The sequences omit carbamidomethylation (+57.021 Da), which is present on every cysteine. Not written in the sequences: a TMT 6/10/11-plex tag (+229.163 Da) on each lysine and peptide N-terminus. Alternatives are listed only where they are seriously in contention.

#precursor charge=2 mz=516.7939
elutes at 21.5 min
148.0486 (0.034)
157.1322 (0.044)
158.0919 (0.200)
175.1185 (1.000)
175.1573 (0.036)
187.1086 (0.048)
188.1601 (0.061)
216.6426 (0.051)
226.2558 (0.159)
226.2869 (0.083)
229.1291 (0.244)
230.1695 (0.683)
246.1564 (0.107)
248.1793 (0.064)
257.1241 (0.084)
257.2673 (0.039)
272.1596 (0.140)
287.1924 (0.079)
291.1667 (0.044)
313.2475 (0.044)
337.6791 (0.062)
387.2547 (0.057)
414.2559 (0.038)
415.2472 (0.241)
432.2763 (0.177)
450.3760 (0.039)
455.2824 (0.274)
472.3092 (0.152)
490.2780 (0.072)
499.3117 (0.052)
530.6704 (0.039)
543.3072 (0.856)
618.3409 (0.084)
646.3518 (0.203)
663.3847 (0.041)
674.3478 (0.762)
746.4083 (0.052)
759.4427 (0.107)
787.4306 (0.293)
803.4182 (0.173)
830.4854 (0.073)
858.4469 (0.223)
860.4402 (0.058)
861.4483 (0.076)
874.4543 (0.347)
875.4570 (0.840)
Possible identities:
* GQQMLAR [confident]
Elemental formula: C40[13C]4H78N13[15N]O12S | Intensity explained: 58% | Bond coverage: 6 of 6 | Protein's organism: Homo sapiens | Observed mass: 1031.573 Da
Ion assignments: 158.0919 = y1-NH3, 175.1185 = y1, 229.1291 = y2-NH3, 230.1695 = intact tag, 246.1564 = y2, 257.1241 = internal QQ, 287.1924 = b1, 387.2547 = a2, 415.2472 = b2, 490.2780 = y4, 543.3072 = b3, 618.3409 = y5, 646.3518 = a4, 674.3478 = b4, 746.4083 = y6, 787.4306 = b5

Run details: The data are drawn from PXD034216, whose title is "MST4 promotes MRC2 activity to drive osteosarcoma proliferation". Taxonomy: Homo sapiens. Experimental condition: strain: SaOS-2; material: osteosarcoma cells; tmt mix: MST4 overexpression and empty vector control, three replicates each. Proteolysis: trypsin. These are HCD spectra acquired on Orbitrap Fusion.